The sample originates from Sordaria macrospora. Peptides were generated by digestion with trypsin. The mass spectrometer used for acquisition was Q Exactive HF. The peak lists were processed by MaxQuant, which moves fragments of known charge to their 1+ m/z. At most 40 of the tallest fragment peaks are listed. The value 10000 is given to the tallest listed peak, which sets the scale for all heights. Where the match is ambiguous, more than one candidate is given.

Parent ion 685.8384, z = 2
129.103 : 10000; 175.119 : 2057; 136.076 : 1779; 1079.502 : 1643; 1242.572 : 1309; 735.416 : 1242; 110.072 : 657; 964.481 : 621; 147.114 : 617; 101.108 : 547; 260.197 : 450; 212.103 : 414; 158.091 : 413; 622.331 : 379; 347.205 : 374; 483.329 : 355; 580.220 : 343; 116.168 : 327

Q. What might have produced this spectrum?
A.
* KYDNDLFQTAR (prob. 99%)

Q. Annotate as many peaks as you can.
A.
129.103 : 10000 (n/a); 175.119 : 2057 (y1); 136.076 : 1779 (imm Y); 1079.502 : 1643 (y9); 1242.572 : 1309 (y10); 735.416 : 1242 (y6); 110.072 : 657 (n/a); 964.481 : 621 (y8); 147.114 : 617 (n/a); 101.108 : 547 (a1); 260.197 : 450 (n/a); 212.103 : 414 (n/a); 158.091 : 413 (y1-17); 622.331 : 379 (y5); 347.205 : 374 (y3); 483.329 : 355 (n/a); 580.220 : 343 (n/a); 116.168 : 327 (n/a)

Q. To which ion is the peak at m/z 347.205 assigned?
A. At m/z 347.205 the ion is y3, which denotes the last 3 residues (TAR), charge 1+.

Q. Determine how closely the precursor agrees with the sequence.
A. The m/z should be 685.8386 in theory, so the error is -0.3 ppm.

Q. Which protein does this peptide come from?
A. Linoleate diol synthase (SMACR_09193, A0A8S9A3N1), residues 354 to 364 (other genes whose proteins hold it: 1).

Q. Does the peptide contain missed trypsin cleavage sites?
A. 1 missed: after K1.